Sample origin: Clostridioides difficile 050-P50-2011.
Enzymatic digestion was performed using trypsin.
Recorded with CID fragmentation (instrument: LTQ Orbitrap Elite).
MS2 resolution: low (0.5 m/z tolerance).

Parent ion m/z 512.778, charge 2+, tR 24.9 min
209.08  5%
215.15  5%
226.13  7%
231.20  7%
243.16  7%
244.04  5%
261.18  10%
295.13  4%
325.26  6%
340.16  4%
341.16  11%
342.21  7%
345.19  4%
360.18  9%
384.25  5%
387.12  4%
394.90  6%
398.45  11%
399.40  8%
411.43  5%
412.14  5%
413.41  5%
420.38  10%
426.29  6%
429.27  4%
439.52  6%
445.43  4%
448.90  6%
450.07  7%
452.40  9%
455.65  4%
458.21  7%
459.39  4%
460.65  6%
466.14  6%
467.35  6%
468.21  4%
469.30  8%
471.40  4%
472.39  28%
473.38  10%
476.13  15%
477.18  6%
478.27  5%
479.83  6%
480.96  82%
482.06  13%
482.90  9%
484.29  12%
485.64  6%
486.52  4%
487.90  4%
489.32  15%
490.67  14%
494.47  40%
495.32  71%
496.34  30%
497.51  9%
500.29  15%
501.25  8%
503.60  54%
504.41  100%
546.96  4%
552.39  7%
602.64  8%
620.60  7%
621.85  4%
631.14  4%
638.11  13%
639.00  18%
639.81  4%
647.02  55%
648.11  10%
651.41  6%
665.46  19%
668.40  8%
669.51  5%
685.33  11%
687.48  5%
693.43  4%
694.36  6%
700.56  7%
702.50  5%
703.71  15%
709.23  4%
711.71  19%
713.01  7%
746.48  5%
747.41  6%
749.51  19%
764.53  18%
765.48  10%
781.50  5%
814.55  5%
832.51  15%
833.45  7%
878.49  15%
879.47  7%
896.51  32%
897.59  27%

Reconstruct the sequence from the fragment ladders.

Precursor: m/z 512.778; charge: 2+; neutral mass: 1023.541 Da.

From a start of water plus a proton (19.018), the y ions read from the C-terminal end:
y2 261.18: +242.16 = perhaps E + L/I, or K/Q + N (order unknown)
y3 360.18: +99.00 = V
y4 473.38: +113.20 = L/I
y6 749.51: +276.13 = perhaps E + F, or E + M(+15.99), or L/I + Y (order unknown)
y7 896.51: +147.00 = F
Remaining mass between the last y ion and MH+: 128.04 = K/Q

Take a proton (1.007) as the start and read the b series from the N-terminus:
b(n) 552.39: +551.38 = unidentified residues
b(n) 665.46: +113.07 = L/I
b(n) 764.53: +99.07 = V
b(n) 878.49: +113.96 = N
Step from the last b ion to MH+ less water: 128.05 = K/Q

Result: (K/Q)F<276.13>LVN(K/Q), incomplete where a mass is shown. Leu and Ile weigh the same, so both are written L.

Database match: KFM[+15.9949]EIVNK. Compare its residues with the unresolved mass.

M[+15.9949]E weighs 276.078, for the gap of 276.13.
Total: 1023.542 Da calculated, 1023.541 Da from the precursor.

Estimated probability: 99%
Peak annotations:
261.18	y_2
360.18	y_3
473.38	y_4
503.60	parent-H2O++
552.39	b_4
665.46	b_5
746.48	b_6-H2O
749.51	y_6
764.53	b_6
765.48	b_6 isotope
878.49	b_7
896.51	y_7